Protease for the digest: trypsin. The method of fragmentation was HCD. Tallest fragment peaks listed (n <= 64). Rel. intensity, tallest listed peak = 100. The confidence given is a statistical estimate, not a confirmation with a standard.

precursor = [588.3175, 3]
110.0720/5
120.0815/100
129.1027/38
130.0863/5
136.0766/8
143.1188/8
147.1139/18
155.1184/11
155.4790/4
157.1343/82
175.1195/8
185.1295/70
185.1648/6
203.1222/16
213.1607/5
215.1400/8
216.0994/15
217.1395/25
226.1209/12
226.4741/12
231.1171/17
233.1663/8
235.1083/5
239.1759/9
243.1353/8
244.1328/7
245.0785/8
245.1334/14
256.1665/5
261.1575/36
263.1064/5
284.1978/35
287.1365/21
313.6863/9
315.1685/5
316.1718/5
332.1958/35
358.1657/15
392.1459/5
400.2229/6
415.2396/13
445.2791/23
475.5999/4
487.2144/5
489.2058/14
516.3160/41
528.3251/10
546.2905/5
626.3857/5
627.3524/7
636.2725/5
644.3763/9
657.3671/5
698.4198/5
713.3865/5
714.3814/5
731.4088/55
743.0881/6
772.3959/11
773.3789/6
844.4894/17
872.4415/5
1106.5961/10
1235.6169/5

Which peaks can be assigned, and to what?
147.1139 -> y1 +K | 261.1575 -> y2 +N | 332.1958 -> y3 +A | 445.2791 -> y4 +L | 516.3160 -> y5 +A | 644.3763 -> y6 +Q | 731.4088 -> y7 +S | 844.4894 -> y8 +L | 1106.5961 -> y10 +DF | 185.1295 -> b2 +AL | 284.1978 -> b3 +V | 415.2396 -> b4 +M | 528.3251 -> b5 +L | 657.3671 -> b6 +E | 772.3959 -> b7 +D | 129.1027 -> y1-H2O | 130.0863 -> y1-NH3 | 244.1328 -> y2-NH3 | 315.1685 -> y3-NH3 | 627.3524 -> y6-NH3 | 714.3814 -> y7-NH3 | 157.1343 -> a2 | 185.1648 -> internal LV-CO | 203.1222 -> internal VM-CO | 213.1607 -> internal LV | 215.1400 -> internal LE-CO | 216.0994 -> internal SQ | 217.1395 -> internal ML-CO | 231.1171 -> internal VM | 235.1083 -> internal DF-CO | 243.1353 -> internal LE | 245.0785 -> internal ED | 245.1334 -> internal ML | 256.1665 -> internal ALA | 263.1064 -> internal DF | 287.1365 -> internal SQA | 358.1657 -> internal LED | 392.1459 -> internal EDF | 400.2229 -> internal LSQA | 489.2058 -> internal MLED | 120.0815 -> immonium F

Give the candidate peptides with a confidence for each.
#1 ALVMLEDFLSQALANK, 99%

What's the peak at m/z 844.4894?
For m/z 844.4894, the assignment is y8: the last 8 residues (LSQALANK), charge 1+.

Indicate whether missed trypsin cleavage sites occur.
No, none.